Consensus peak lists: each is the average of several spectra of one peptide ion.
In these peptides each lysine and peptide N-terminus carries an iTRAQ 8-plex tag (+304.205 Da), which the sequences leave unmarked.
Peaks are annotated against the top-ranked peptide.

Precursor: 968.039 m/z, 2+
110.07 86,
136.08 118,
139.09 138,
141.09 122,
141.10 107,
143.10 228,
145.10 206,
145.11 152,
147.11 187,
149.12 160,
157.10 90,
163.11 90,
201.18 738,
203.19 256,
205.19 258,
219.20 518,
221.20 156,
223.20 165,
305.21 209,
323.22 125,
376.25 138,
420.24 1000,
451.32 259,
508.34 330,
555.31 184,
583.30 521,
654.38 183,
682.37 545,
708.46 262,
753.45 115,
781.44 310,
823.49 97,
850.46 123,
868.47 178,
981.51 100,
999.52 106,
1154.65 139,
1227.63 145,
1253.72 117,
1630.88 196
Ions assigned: 451.32 y1, 508.34 y2, 708.46 y4, 823.49 y5, 1154.65 y8, 1253.72 y9, 420.24 b1, 583.30 b2, 682.37 b3, 781.44 b4, 868.47 b5, 999.52 b6, 1227.63 b8, 850.46 b5-18, 981.51 b6-18, 555.31 a2, 654.38 a3, 753.45 a4, 136.08 imm. Y, 305.21 whole tag
Proposed sequence: DYVVSMLDSLGK
Certainty: 99%
Molecular formula: C72[13C]14H143N19[15N]2O26S
Backbone bonds with an ion: 10 of 11
Species: Escherichia coli

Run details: The sample analysed here came from Escherichia coli. The fragmentation method was HCD.